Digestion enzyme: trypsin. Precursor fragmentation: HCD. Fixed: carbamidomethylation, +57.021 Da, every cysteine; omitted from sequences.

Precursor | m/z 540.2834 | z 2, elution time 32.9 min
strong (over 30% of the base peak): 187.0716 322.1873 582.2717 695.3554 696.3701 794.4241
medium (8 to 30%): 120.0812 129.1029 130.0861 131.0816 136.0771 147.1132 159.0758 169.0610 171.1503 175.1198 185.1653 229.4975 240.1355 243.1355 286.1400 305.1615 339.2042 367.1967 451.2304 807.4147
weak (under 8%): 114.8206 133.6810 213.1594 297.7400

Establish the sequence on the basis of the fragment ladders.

Taking the precursor at m/z 540.2834 with its charge of 2+, we get a neutral mass of 1078.552 Da.

The y series is read from the C-terminus and starts from water plus a proton (19.018):
y1 175.1198: +156.1020 = R
y2 322.1873: +147.0675 = F
y3 451.2304: +129.0431 = E
y4 582.2717: +131.0413 = M
y5 695.3554: +113.0837 = L/I
y6 794.4241: +99.0687 = V
Gap between the last y ion and the whole peptide (MH+): 285.14 = perhaps E + R, or V + W (order unknown)

Starting from a proton (1.007), the b series reads from the N-terminus:
b? 187.0716: +186.0643 = perhaps W, or A + D, or E + G (order unknown)
b? 286.1400: +99.0684 = V

Reading, N- to C-terminus: <gap 186.0643>VVLMEFR (unresolved stretches are given as masses). Read L as L or I.

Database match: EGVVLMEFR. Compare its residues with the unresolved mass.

186.0643: EG, 186.064 by calculation
Total: 1078.548 Da calculated, 1078.552 Da from the precursor.

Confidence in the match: 99%
Labelled peaks: y5+ 695.36, y4+ 582.27, y6+ 794.42, b2+ 187.07, y2+ 322.19, b3+ 286.14, y1+ 175.12, b4-H2O+ 367.20, a2+ 159.08, immonium F 120.08, y3+ 451.23, y2-NH3+ 305.16, b2-H2O+ 169.06, int(VL-CO) 185.17, int(VL) 213.16